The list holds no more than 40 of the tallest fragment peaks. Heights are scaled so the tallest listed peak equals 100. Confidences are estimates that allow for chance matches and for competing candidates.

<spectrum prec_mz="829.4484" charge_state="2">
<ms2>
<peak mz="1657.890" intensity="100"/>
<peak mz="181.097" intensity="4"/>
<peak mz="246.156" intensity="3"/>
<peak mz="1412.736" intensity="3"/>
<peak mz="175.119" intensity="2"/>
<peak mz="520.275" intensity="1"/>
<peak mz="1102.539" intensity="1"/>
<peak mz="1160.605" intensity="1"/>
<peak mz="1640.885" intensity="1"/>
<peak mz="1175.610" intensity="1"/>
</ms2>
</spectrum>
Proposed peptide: IQGAIALDVLSAC[Carbamidomethyl]GAAK
Assignment confidence: uncertain, 60%
Observed mass: 1656.882 Da
Fragment matches:
y12: 1175.61
p: 1657.89

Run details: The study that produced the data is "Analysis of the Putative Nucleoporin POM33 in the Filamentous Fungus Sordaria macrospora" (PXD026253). The sample was taken from Sordaria macrospora. The study asks which proteins interact with the putative nucleoporin POM33 in Sordaria macrospora, and whether it anchors the STRIPAK complex. TagRFP-T pulldowns from a POM33-TagRFP-T complemented deletion strain were compared with a free TagRFP-T control strain, with three biological replicates in two independent experiments, followed by label-free quantification. The sample: material: mycelium; medium: biomalt maize medium (BMM), liquid; time: 3 days growth; extract: anti-TagRFP-T pulldown, in-gel tryptic digest. The digestion used trypsin. The measurements were made on Q Exactive HF. The peak lists were processed by MaxQuant, which moves fragments of known charge to their 1+ m/z.